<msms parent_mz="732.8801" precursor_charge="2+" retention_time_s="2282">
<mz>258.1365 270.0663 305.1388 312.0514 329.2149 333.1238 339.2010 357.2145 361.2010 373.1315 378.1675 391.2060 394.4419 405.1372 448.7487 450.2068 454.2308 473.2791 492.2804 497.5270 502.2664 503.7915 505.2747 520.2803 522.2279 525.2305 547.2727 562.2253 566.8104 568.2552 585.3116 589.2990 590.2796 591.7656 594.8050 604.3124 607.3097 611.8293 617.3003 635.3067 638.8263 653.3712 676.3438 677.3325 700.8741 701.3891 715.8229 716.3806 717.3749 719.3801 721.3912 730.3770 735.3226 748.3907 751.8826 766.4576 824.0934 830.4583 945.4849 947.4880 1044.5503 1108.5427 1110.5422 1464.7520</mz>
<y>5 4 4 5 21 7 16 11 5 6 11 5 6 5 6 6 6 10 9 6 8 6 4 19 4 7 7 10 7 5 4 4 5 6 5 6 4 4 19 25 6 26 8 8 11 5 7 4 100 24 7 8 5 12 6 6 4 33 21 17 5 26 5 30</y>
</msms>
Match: LGSVYDIPM(+15.99)ALNR
Estimated probability: 99%
Modifications: oxidation on M9
Monoisotopic mass: 1463.7443 Da
Precursor mass error: +1.0 ppm
Intensity explained: 59%
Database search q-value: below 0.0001
Protein match: Methylglyoxal synthase (mgsA, P0CB36)
Taxon: Brucella abortus
Measured neutral mass: 1463.746 Da
Assigned peaks:
- y6+, 717.3749
- y7+, 830.4583
- y8+, 945.4849
- y9+, 1108.5427
- y10++, 604.3124
- y12++, 676.3438
- b4+, 357.2145
- b5+, 520.2803
- b6+, 635.3067
- b7+, 748.3907
- y6-CH4SO+, 653.3712
- y7-CH4SO+, 766.4576
- y9-CH4SO+, 1044.5503
- y11-H2O++, 638.8263
- b4-H2O+, 339.2010
- b5-H2O+, 502.2664
- b6-H2O+, 617.3003
- b7-H2O+, 730.3770
- a5+, 492.2804
- a6+, 607.3097
- prec+, 1464.7520
- int VYD, 378.1675

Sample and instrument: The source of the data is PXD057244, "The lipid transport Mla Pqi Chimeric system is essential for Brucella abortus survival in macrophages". Derived from Brucella abortus. The digestion used trypsin. Instrument = timsTOF Pro.